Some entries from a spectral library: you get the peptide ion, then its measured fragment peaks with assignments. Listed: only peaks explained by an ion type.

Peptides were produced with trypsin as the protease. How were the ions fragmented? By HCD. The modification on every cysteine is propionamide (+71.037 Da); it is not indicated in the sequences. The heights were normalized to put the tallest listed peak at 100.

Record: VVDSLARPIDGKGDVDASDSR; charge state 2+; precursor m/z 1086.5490
175.118|7 "y(1)"
245.124|2 "y(2)-NH3"
262.150|100 "y(2)"
377.180|3 "y(3)"
535.246|53 "y(5)"
741.422|8 "b(7)"
749.342|27 "y(7)"
921.399|3 "y(9)"
929.968|20 "y(18)(2+)"
951.545|2 "b(9)"
1066.587|85 "b(10)"
1077.541|18 "parent-H2O(2+)"
1089.493|3 "y(11)-NH3"
1106.504|72 "y(11)"
1221.539|2 "y(12)"
1251.705|3 "b(12)"
1413.670|2 "y(14)-H2O"
1423.747|22 "b(14)"
1431.658|10 "y(14)"
1637.846|25 "b(16)"
1910.952|35 "b(19)"
1998.000|2 "b(20)"
Match confidence: 99%